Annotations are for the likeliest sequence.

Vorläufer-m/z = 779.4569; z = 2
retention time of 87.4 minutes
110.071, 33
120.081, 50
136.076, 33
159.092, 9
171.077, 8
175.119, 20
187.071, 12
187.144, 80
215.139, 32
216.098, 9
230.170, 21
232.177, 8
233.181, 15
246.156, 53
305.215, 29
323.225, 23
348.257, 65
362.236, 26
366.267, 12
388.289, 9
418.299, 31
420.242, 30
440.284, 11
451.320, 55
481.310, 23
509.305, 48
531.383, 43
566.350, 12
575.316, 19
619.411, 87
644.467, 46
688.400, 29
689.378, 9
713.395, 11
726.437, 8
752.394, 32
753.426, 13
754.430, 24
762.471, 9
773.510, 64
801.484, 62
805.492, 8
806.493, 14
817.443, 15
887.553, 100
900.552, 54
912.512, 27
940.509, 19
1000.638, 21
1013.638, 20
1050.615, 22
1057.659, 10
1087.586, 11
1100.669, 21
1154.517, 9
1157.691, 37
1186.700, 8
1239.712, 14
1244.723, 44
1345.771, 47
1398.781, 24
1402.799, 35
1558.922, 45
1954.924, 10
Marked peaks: 451.320 is y1, 619.411 is y3, 805.492 is y4, 362.236 is b1, 509.305 is b2, 753.426 is b4, 481.310 is a2, 120.081 is Imm-F, 159.092 is Imm-W, 305.215 is tag ion
Best hit: (+304.21)-GFPFWPAK(+304.21)
Confidence in the match: 0.98
Mods: a TMTpro tag on the N-terminus and a TMTpro tag on K8
Theoretical neutral mass: 1556.9001 Da
Precursor error: -0.5 ppm
Explained intensity: 19%
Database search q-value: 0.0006
Protein match: Zinc finger, MYND-type containing 8 (Zmynd8, A0A8I5XZV4)
Organism: Rattus norvegicus
Measured neutral mass: 1556.899 Da
Order not fixed by the main ion series: P3-F4, P6-A7

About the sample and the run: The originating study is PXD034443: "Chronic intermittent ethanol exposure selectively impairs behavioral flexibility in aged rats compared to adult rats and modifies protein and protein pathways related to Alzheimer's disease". Taxon: Rattus norvegicus. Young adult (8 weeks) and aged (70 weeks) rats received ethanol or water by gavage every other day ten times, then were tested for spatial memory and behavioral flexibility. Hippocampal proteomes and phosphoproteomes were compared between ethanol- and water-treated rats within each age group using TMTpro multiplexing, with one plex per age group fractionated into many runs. The sample: material: hippocampus; time: aged (70 weeks old at start); tmt mix: ethanol gavage and water gavage rats; fraction: 3. Protein digestion was performed with trypsin. The mass spectrometer used for acquisition was Q Exactive HF.